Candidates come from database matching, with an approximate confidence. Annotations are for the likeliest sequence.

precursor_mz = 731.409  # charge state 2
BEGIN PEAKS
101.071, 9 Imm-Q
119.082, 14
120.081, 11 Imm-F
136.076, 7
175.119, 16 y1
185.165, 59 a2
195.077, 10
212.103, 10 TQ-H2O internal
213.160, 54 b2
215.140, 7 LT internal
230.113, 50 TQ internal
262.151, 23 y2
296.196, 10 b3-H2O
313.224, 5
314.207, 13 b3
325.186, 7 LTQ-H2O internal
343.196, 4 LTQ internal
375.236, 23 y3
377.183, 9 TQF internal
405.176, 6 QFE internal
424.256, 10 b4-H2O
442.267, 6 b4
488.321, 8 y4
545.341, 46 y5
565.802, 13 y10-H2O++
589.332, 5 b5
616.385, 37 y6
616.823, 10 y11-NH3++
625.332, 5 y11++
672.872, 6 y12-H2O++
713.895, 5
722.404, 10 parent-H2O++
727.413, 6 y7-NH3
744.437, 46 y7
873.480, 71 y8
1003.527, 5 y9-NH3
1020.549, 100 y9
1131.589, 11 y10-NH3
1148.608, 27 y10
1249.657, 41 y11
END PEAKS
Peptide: VLTQFEQAGLLSR
Reliability: 0.99
Chemical formula: C65H108N18O20
Monoisotopic mass: 1460.7987 Da
Share of listed intensity explained: 95%
Protein: Ferric uptake regulation protein (fur, Q2SZ96)
Organism: Burkholderia thailandensis
Residues whose order the peaks leave open: V1-L2

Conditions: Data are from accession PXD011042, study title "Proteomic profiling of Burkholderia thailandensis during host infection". Species in the dataset: Homo sapiens and Burkholderia thailandensis. The sample: extract: total lysate (input); fraction: gel band 10. The protease here was trypsin. The mass spectrometer was Q Exactive.